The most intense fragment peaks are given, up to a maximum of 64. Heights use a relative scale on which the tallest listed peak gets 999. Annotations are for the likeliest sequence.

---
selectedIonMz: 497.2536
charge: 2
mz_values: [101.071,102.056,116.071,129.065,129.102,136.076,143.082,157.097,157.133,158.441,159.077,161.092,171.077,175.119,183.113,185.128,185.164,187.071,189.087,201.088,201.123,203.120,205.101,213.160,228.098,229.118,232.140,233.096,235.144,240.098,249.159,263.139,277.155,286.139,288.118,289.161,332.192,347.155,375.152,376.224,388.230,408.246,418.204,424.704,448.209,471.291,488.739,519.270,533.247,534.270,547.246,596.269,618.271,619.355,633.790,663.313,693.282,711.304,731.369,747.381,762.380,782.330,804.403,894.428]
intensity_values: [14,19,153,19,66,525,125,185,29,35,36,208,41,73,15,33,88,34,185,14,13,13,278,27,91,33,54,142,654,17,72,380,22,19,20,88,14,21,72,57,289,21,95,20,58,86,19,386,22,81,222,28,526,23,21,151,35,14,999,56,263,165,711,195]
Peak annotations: 731.37 y7 | 235.14 a2 | 136.08 imm Y | 263.14 b2 | 547.25 y5 | 894.43 y8 | 418.20 y4 | 289.16 y3 | 175.12 y1 | 249.16 int(YL-CO) | 376.22 b3 | 232.14 y2 | 159.08 int(EG-CO) | 187.07 int(EG) | 185.13 int(LA) | 157.13 int(LA-CO) | 277.16 int(YL) | 102.06 imm E | 488.74 prec-NH3++ | 201.09 int(AE)
Match: VYLAEEGGR
Probability correct: 99%
Alternatives: nothing close
Modifications: none
Formula: C43H68N12O15
Precursor error: -0.1 ppm
Explained intensity: 43%
Bond coverage: 8 of 8
Order not shown by the fragments: none

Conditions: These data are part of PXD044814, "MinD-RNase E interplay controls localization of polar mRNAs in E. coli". The sample analysed here came from Escherichia coli. Conditions of this sample: strain: chi1488 (minicell-producing); material: minicells (cell poles); extract: anti-GFP pull-down of MS2-GFP-bound RNA, on-bead tryptic digest. Proteins were cut into peptides with trypsin. The instrument was Q Exactive Plus. Multiply charged fragments may be listed at their singly charged m/z, since the data were charge-deconvoluted.